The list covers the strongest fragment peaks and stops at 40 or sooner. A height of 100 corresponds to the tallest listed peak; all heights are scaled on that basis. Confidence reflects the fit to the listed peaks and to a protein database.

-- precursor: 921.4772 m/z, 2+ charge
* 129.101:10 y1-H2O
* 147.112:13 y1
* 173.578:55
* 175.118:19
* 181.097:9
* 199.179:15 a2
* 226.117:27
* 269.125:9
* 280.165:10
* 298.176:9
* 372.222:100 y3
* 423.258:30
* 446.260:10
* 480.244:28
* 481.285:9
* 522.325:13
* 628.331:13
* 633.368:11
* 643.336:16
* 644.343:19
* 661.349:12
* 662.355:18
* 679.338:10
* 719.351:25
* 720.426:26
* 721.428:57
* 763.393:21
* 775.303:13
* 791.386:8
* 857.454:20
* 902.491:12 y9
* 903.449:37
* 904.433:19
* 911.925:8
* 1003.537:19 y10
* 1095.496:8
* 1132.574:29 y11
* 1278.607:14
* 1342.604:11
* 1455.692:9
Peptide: LLN[Deamidated]GPDVETGTSTAIPQK
Est. probability: 85%
Modifications: deamidation on N3 | Molecular formula: C79H132N20O30 | Theoretical neutral mass: 1840.9418 Da | Precursor mass error: -1.1 ppm | Explained intensity: 25% | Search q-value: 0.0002 | Species: Mus musculus | Observed mass: 1840.940 Da | Order taken from the database: L1-V7, G10-I15, P16-Q17

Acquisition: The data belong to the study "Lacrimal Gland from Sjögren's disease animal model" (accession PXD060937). The analysed material came from Mus musculus. Conditions of this sample: material: lacrimal gland; strain: NOR/LtJ (NOD-derived); health: Sjögren's disease model (dry eye); time: 38 weeks of age; extract: urea lysate, S-Trap tryptic digest. The proteins had been digested by trypsin. These are HCD spectra acquired on Orbitrap Fusion ETD.